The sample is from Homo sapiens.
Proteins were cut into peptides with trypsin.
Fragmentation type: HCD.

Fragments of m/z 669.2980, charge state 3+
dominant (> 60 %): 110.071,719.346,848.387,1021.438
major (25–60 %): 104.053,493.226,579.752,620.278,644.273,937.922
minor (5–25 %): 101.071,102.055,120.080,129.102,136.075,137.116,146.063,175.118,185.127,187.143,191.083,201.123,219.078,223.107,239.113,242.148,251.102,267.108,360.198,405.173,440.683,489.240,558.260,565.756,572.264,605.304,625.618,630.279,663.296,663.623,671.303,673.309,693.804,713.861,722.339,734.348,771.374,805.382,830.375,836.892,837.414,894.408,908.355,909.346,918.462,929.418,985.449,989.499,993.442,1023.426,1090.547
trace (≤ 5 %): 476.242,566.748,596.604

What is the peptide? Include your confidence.
MSDMDRTAIHEVMEQGR
Confidence: secure

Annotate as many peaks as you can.
101.071 -> Imm-Q; 102.055 -> Imm-E; 104.053 -> Imm-M; 110.071 -> Imm-H; 175.118 -> y1; 185.127 -> internal AI; 191.083 -> a2; 219.078 -> b2; 239.113 -> internal HE-CO; 267.108 -> internal HE; 360.198 -> y3; 489.240 -> y4; 493.226 -> y8^2; 579.752 -> b10^2; 596.604 -> y15^3; 620.278 -> y5; 625.618 -> y16^3; 644.273 -> b11^2; 663.296 -> parent-H2O^3; 663.623 -> parent-NH3^3; 693.804 -> b12^2; 713.861 -> y12^2; 719.346 -> y6; 771.374 -> y13^2; 830.375 -> y7-H2O; 836.892 -> y14^2; 848.387 -> y7; 894.408 -> y15^2; 908.355 -> b8; 929.418 -> y16-NH3^2; 937.922 -> y16^2; 985.449 -> y8; 993.442 -> a9; 1021.438 -> b9